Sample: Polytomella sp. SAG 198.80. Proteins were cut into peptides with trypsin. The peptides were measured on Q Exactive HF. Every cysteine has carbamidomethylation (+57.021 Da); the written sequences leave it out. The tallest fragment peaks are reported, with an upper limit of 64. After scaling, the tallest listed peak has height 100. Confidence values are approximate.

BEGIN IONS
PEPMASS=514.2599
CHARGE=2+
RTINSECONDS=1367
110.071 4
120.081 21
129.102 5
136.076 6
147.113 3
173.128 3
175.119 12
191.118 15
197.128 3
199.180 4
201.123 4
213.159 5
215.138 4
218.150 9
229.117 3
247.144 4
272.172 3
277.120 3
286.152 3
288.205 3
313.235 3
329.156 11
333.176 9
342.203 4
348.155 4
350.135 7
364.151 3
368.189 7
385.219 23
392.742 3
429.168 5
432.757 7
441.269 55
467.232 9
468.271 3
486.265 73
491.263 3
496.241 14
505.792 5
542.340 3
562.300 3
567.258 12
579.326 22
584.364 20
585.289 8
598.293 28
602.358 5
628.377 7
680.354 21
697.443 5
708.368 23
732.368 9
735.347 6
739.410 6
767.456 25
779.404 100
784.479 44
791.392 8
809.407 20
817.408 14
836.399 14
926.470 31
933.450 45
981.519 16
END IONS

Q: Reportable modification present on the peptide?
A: No reportable modification.

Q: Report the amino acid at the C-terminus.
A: Lysine, written K.

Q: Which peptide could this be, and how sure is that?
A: AFEIAYDAK
Certainty: 99%
Alternatives: nothing close

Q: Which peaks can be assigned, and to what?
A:
- immonium F, 120.081
- y1-H2O, 129.102
- immonium Y, 136.076
- y1, 147.113
- a2, 191.118
- y2-NH3, 201.123
- y2, 218.150
- y3, 333.176
- b3, 348.155
- y4, 496.241
- y6, 680.354
- y7-H2O, 791.392
- y7, 809.407

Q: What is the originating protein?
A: CSN8/PSMD8/EIF3K domain-containing protein (PPAR00522_LOCUS17846, A0A6U0XYY1, Polytomella parva), residues 12 to 20.

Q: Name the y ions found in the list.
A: y1, y2, y3, y4, y6 and y7.